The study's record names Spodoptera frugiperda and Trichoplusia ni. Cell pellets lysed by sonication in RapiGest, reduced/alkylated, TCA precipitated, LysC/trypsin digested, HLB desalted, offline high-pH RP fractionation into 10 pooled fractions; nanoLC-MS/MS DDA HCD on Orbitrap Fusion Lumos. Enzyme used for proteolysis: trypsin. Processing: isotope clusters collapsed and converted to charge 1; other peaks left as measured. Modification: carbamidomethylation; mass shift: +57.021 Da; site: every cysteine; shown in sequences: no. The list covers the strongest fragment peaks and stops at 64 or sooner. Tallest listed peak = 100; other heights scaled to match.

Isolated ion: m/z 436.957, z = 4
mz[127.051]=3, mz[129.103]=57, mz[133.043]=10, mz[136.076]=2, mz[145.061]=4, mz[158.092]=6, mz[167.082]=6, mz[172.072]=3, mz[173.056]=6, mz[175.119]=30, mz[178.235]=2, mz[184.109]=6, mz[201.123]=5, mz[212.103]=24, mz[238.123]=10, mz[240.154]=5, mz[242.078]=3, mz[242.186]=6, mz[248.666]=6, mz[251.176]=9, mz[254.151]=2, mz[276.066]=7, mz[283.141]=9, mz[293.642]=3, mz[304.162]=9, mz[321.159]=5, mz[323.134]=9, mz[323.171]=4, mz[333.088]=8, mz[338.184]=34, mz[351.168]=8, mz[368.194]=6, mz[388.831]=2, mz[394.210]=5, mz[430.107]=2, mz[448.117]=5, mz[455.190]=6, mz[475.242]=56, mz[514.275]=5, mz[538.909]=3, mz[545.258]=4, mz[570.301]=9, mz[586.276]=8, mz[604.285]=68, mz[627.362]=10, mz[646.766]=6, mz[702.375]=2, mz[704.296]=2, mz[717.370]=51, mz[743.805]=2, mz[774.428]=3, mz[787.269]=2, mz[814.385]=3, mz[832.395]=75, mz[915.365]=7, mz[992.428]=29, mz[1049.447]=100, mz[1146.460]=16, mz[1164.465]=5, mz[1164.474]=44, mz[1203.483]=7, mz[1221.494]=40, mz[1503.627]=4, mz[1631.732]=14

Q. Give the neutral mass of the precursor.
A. 1743.799 Da, found by subtracting 1.00728 from the m/z and multiplying the difference by 4.

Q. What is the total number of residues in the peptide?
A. Its length is 15 residues.

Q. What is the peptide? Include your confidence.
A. LKPNAGN(deam)GCDLEHYR, probability 0.90

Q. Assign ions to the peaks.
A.
  175.119 y1
  338.184 y2
  475.242 y3
  238.123 y3(2+)
  604.285 y4
  717.370 y5
  832.395 y6
  992.428 y7
  1049.447 y8
  1164.474 y9
  388.831 y9(3+)
  1221.494 y10
  646.766 y11(2+)
  1503.627 y13
  1631.732 y14
  242.186 b2
  158.092 y1-NH3
  321.159 y2-NH3
  586.276 y4-H2O
  293.642 y4-H2O(2+)
  814.385 y6-H2O
  1146.460 y9-H2O
  1203.483 y10-H2O
  743.805 y13-NH3(2+)
  254.151 b5-NH3(2+)
  368.194 b8-H2O(2+)
  145.061 int GN(deam)-CO
  173.056 int GN(deam)
  184.109 int PN-CO
  212.103 int PN
  276.066 int CD
  283.141 int PNA
  333.088 int N(deam)GC
  448.117 int N(deam)GCD
  455.190 int PNAGN(deam)
  133.043 immonium C(cam)
  136.076 immonium Y